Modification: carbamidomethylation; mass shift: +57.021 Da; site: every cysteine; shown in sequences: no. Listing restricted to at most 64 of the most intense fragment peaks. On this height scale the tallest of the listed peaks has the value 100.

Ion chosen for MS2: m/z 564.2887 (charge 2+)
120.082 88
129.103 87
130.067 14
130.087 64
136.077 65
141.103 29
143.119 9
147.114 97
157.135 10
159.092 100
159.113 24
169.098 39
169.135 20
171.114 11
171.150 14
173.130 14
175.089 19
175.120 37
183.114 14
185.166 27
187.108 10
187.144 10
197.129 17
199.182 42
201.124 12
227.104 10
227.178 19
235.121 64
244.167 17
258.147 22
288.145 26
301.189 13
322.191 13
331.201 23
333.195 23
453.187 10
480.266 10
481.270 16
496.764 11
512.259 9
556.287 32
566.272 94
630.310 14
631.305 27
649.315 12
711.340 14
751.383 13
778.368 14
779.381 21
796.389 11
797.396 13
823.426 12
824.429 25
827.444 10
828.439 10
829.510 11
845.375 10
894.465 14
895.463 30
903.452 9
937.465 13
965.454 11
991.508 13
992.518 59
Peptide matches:
1. HPALNDFWK	0.95
Modifications: none | Molecular formula: C54H74N14O13 | Share of listed intensity explained: 35% | Backbone bonds with an ion: 4 of 8 | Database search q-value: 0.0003 | Organism: Bombyx mori | Precursor neutral mass: 1126.563 Da
Interpreted peaks:
immonium W	159.092
y1	147.114
immonium F	120.082
y1-H2O	129.103
y1-NH3	130.087
b2	235.121
b3-H2O	288.145
y2	333.195
b6-H2O	630.310
y3	480.266

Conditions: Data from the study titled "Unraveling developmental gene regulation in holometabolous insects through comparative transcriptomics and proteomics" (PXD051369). The sample derives from Bombyx mori. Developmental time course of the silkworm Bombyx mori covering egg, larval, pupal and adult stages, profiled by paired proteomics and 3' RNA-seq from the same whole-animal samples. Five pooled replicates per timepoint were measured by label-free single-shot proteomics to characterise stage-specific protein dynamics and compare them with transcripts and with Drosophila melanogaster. Recorded for this sample: material: whole animal; time: egg, freshly laid (white); stage: egg. Proteolysis was carried out with trypsin. Precursors were fragmented using HCD; instrument: Orbitrap Exploris 480.